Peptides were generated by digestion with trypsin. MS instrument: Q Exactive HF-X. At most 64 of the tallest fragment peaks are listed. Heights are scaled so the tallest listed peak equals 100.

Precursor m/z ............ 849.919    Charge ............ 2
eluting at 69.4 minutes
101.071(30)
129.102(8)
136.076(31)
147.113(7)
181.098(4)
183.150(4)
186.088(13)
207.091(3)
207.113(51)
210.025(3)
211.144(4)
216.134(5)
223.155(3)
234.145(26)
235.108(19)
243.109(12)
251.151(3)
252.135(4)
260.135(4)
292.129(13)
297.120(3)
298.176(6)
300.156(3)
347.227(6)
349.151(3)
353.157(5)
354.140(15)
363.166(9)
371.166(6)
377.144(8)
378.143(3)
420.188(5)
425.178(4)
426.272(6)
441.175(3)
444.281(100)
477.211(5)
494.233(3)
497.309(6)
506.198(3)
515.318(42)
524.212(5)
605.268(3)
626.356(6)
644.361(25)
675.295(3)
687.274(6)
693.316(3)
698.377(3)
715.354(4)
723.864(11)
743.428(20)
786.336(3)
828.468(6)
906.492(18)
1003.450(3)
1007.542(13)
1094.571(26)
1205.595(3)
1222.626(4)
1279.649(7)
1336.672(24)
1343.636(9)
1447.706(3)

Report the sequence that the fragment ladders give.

The 2+ precursor ion, m/z 849.919, has neutral mass 1697.823 Da.

The y ladder begins at 19.018 (water plus a proton) and is read from the C-terminus:
y1 147.113: +128.095 = K
y2 234.145: +87.032 = S
y3 347.227: +113.082 = L/I
y4 444.281: +97.054 = P
y5 515.318: +71.037 = A
y6 644.361: +129.043 = E
y7 743.428: +99.067 = V
y8 906.492: +163.064 = Y
y9 1007.542: +101.050 = T
y10 1094.571: +87.029 = S
y11 1222.626: +128.055 = Q
y12 1279.649: +57.023 = G
y13 1336.672: +57.023 = G
Subtracting the last y ion from MH+: 362.16 = a gap of unknown composition

b series, N-terminal end first, starting from the mass of a proton (1.007):
b2 235.108: +234.101 = possibly A + Y, or F + S, or H + P (order not shown)
b3 363.166: +128.058 = Q
b4 420.188: +57.022 = G
b5 477.211: +57.023 = G
b6 605.268: +128.057 = Q

Sequence with mass gaps: [gap 234.101]QGGQSTYVEAPLSK. Each L may be isoleucine.

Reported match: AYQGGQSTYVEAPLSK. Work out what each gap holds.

234.101 Da is AY, whose residues add up to 234.100.
Its calculated mass is 1697.826 Da, and the precursor gives 1697.823.

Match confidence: 0.99
Fragment annotation: Imm-Q 101.071 | y1-H2O 129.102 | Imm-Y 136.076 | y1 147.113 | internal PL-CO 183.150 | internal QG 186.088 | a2 207.113 | internal PL 211.144 | y2-H2O 216.134 | y2 234.145 | b2 235.108 | internal QGG 243.109 | internal YQ 292.129 | internal PLS 298.176 | internal VEA 300.156 | y3 347.227 | internal YQG 349.151 | b3 363.166 | internal QGGQ 371.166 | b4 420.188 | y4-H2O 426.272 | y4 444.281 | b5 477.211 | y5-H2O 497.309 | y5 515.318 | b6 605.268 | y6-H2O 626.356 | y6 644.361 | y14-H2O 2+ 723.864 | y7 743.428 | y8 906.492 | y9 1007.542 | y10 1094.571 | y11-NH3 1205.595 | y11 1222.626 | y12 1279.649 | y13 1336.672